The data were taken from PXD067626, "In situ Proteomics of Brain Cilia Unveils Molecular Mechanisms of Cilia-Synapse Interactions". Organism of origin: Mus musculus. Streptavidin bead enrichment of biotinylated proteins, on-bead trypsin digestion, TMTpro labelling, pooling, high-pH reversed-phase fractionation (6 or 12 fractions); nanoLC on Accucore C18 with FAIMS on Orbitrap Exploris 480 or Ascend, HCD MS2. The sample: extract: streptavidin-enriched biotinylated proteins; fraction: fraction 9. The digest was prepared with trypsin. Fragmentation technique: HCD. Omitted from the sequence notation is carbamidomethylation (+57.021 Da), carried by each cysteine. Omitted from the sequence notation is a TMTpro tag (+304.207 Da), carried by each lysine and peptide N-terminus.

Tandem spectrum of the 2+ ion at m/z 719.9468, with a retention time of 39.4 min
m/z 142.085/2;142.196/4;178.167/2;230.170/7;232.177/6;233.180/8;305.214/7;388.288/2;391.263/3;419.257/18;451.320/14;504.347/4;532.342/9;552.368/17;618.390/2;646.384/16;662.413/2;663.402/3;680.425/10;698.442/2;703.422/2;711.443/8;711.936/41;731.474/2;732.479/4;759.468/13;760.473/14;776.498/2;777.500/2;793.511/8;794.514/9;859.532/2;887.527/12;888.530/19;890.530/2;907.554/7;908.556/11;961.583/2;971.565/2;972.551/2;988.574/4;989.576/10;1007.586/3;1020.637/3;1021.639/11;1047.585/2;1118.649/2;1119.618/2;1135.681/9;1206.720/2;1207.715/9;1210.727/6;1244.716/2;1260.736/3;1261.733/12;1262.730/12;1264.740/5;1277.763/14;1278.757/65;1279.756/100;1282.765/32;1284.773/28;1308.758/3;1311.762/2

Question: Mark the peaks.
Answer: y1 +K 451.32, y2 +T 552.37, y3 +Q 680.43, y4 +L 793.51, y6 +QV 1020.64, b1 +N 419.26, b3 +QV 646.38, b4 +L 759.47, b5 +Q 887.53, b6 +T 988.57, y3-H2O 662.41, y3-NH3 663.40, a1 391.26, a3 618.39, a4 731.47, a5 859.53, cleaved tag 305.21

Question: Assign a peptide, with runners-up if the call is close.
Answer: NQVLQTK
Est. probability: 0.98

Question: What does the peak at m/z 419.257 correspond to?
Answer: That peak, m/z 419.257, is b1: the first residue (N), charge 1+.